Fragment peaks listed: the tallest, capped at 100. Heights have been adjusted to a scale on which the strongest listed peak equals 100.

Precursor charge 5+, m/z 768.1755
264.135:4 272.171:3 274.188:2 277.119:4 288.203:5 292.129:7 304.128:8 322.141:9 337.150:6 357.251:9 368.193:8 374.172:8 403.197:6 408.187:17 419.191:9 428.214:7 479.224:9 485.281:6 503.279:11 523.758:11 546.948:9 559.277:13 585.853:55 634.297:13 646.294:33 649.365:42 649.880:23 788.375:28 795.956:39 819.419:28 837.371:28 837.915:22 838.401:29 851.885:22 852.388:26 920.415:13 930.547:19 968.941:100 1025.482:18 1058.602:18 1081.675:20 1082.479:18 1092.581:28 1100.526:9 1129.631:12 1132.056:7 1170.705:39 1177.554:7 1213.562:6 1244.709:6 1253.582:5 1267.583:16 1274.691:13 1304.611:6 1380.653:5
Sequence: MEIVDHALHALTDEVIIPHSGWEREPNEDCKPR [90%]
Modifications: none; Elemental formula: C166H258N48O53S2; Mass error: +0.0 ppm; Intensity explained: 34%; Bonds covered: 12 of 32; Residues the ladder does not order: M1-I3, V4-H9, L11-T12, D13-E14, S20-D29, C30-K31, P32-R33
Fragment ions:
272.171: y2
503.279: y4
851.885: y14++
920.415: y15++
968.941: y16++
646.294: y16+++
1025.482: y17++
1253.582: y21++
374.172: b3
523.758: b9++
559.277: b10++
788.375: b14++
837.915: b15++
852.388: y14++ isotope

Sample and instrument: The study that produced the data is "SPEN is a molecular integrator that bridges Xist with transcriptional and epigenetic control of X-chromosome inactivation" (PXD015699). Organism: Mus musculus. Recorded for this sample: material: nuclear extract; extract: GFP-trap immunoprecipitate. The sample was digested using trypsin. Data were collected with HCD fragmentation on Q Exactive HF-X.